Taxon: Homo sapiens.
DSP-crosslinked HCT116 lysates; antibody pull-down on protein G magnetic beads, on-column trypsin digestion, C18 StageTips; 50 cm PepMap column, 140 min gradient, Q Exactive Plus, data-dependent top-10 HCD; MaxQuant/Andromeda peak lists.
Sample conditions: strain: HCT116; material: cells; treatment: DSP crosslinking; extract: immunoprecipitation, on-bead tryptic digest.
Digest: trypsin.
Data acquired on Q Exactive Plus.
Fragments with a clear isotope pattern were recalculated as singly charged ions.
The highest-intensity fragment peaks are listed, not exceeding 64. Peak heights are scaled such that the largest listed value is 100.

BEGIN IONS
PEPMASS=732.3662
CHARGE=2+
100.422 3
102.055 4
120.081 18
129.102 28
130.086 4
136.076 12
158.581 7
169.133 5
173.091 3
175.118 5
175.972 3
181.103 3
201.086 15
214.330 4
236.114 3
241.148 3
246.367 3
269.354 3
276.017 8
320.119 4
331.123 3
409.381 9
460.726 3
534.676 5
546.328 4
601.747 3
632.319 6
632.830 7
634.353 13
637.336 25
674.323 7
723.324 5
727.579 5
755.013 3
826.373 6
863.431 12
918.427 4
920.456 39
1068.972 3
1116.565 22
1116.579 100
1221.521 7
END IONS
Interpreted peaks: [(175.118, "y1 +R"), (637.336, "y7"), (863.431, "y9 +PE"), (920.456, "y10 +G"), (460.726, "y10^2"), (1116.579, "y12 +PV"), (632.319, "y13^2 +F"), (201.086, "b2 +EA"), (102.055, "a1"), (173.091, "a2"), (120.081, "immonium F")]
Ranked matches:
1. EAFPVGPEPGPPGGR - 90%
Modifications: none; Monoisotopic mass: 1462.7205 Da; Precursor error: -1.8 ppm; Explained intensity: 54%; From protein: Splicing regulator ARVCF (ARVCF, O00192); Residues: 234-248; Species: Homo sapiens; Measured neutral mass: 1462.718 Da; Order not shown by the fragments: E1-A2, P4-V5, P7-E8, P9-G14